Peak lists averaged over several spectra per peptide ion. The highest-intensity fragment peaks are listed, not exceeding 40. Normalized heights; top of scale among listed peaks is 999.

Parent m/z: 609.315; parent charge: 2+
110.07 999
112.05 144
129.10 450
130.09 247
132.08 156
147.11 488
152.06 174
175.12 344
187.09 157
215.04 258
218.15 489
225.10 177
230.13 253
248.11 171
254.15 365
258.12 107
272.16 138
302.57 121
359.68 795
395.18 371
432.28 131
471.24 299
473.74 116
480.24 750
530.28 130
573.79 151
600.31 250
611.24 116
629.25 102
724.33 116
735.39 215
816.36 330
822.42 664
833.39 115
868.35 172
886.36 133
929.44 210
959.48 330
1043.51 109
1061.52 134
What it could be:
1. ASIIDESNGRR [99%]
Chemical formula: C48H84N18O19 | Species: Escherichia coli | Order not shown by the fragments: E6-R10
Marked peaks:
y1: 175.12
b3-18: 254.15
b3: 272.16
y6(2+): 359.68
y8(2+): 473.74
y9(2+): 530.28
y10(2+): 573.79
parent-18(2+): 600.31
y7-17: 816.36
y7: 833.39
y8-17: 929.44
b10: 1043.51

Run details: Sample species: Escherichia coli. Spectra were acquired by HCD fragmentation.